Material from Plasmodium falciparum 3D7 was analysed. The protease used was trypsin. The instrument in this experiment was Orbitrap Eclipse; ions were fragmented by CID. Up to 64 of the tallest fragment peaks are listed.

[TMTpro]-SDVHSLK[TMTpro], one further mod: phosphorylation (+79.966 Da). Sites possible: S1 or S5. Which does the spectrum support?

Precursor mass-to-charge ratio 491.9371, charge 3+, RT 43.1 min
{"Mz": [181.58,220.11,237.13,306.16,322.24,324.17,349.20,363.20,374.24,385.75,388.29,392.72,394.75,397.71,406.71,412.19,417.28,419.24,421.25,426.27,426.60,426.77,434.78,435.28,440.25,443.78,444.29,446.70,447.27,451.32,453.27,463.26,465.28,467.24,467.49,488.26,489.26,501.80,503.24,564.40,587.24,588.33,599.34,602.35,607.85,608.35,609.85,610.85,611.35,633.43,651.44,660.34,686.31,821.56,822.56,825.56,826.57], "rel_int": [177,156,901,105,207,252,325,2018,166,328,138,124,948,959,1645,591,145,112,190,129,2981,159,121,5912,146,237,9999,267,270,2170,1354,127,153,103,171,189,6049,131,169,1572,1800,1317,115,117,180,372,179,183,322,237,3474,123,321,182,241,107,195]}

Placement on S1 fits y(5)^2 at 444.29, b(2) at 587.24 and y(3) at 651.44; placement on S5 does not. The modification is located at S1, i.e. [TMTpro]-S[Phospho]DVHSLK[TMTpro].

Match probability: 0.99
Peak annotations: 451.32 (y(1)); 564.40 (y(2)); 651.44 (y(3)); 394.75 (y(4)^2); 444.29 (y(5)^2); 501.80 (y(6)^2); 587.24 (b(2)); 686.31 (b(3)); 412.19 (b(4)^2); 633.43 (y(3)-18); 385.75 (y(4)-18^2); 435.28 (y(5)-18^2); 489.26 (b(2)-98); 588.33 (b(3)-98); 363.20 (b(4)-98^2); 406.71 (b(5)-98^2); 446.70 (b(5)-18^2); 463.26 (b(6)-98^2); 503.24 (b(6)-18^2); 237.13 (VH internal); 306.16 (VHS-18 internal); 324.17 (VHS internal)